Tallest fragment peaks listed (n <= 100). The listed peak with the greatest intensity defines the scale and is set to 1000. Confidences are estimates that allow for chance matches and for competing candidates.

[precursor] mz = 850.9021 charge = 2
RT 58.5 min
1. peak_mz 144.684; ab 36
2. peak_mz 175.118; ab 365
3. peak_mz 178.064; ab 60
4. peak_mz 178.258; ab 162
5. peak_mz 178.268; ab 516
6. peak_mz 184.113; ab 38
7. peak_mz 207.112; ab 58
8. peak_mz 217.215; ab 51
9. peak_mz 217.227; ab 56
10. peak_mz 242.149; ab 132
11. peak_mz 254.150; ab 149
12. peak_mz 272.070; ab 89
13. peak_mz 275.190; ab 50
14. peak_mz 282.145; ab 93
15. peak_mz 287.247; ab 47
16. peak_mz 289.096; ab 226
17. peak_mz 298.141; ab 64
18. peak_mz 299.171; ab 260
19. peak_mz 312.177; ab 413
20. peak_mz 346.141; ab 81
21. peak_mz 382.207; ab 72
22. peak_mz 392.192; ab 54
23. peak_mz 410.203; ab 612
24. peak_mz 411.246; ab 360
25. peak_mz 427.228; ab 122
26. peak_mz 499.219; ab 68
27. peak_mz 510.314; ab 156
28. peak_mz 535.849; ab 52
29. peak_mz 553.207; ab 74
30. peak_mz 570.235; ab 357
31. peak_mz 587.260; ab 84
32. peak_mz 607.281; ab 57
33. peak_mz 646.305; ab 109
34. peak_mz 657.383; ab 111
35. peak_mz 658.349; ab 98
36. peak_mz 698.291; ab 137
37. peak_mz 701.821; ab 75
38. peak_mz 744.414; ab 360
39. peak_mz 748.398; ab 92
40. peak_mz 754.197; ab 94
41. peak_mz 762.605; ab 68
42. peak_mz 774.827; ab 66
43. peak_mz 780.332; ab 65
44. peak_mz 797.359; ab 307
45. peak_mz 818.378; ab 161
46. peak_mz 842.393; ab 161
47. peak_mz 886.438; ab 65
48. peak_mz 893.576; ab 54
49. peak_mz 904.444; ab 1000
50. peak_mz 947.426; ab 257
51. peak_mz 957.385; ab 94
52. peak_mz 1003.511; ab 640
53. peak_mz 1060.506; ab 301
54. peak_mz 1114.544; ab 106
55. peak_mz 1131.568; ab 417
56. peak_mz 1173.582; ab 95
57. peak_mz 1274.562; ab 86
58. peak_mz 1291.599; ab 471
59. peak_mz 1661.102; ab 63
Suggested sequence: (pyro)-QGLQC(cam)QVC(cam)SFVVHR [99%]
Modifications: cyclisation to pyroglutamate on the N-terminus, carbamidomethylation on C5 and carbamidomethylation on C8
Formula: C72H113N23O21S2
Calculated monoisotopic mass: 1699.7923 Da
Error: -1.5 ppm
Intensity explained: 70%
Cleavages seen: 11 of 13
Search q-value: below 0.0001
Precursor neutral mass: 1699.790 Da
Residues whose order the peaks leave open: Q1-L3
Marked peaks:
- y1, 175.118
- int(LQ), 242.149
- a3, 254.150
- b3, 282.145
- int(QC(cam)), 289.096
- int(GLQ), 299.171
- y2, 312.177
- a4, 382.207
- b4-H2O, 392.192
- b4, 410.203
- y3, 411.246
- y4, 510.314
- b5-NH3, 553.207
- b5, 570.235
- y10²⁺, 646.305
- y5, 657.383
- b6, 698.291
- y11-NH3²⁺, 701.821
- y6, 744.414
- b7-NH3, 780.332
- b7, 797.359
- precursor-NH3²⁺, 842.393
- y7-H2O, 886.438
- y7, 904.444
- b8, 957.385
- y8, 1003.511
- y9-NH3, 1114.544
- y9, 1131.568
- y10, 1291.599

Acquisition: Sample conditions: organism: Papio (baboon). The protease here was trypsin. Run on Orbitrap Fusion Lumos, fragmented with HCD.